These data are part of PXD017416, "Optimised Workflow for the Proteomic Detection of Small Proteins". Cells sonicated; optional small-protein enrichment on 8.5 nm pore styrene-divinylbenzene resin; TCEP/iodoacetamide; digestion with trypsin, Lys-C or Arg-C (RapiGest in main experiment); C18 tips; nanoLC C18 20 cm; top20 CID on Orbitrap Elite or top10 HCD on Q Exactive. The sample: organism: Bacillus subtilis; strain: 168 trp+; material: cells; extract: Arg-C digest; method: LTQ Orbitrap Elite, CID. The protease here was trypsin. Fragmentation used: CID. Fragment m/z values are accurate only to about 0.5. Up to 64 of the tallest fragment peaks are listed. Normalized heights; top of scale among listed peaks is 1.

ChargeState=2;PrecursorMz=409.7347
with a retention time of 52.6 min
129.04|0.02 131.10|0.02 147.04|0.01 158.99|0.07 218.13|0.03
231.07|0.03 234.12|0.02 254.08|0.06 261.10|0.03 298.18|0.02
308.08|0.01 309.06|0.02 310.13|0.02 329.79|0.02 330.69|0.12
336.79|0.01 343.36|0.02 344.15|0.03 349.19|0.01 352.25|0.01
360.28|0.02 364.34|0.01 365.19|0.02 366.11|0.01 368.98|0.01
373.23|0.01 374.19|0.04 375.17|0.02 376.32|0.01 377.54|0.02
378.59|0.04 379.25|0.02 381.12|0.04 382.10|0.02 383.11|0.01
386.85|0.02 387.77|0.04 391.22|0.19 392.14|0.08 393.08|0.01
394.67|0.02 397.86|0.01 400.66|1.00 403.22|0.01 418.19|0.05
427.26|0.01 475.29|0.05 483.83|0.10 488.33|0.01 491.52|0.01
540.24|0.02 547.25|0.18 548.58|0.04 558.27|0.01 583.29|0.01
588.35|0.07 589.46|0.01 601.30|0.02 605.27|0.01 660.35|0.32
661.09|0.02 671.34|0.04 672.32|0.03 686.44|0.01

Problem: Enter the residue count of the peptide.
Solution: 8 amino acid residues.

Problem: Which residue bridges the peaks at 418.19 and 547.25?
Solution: The observed gap, 129.06, agrees with the residue mass of glutamate (E), 129.04.

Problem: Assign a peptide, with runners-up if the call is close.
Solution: GTLESLAK (firm, 99%)

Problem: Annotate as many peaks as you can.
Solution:
400.66	prec-H2O^2+
660.35	y6
547.25	y5
330.69	y6^2+
158.99	b2
254.08	b3-H2O
418.19	y4
672.32	b7
218.13	y2
131.10	a2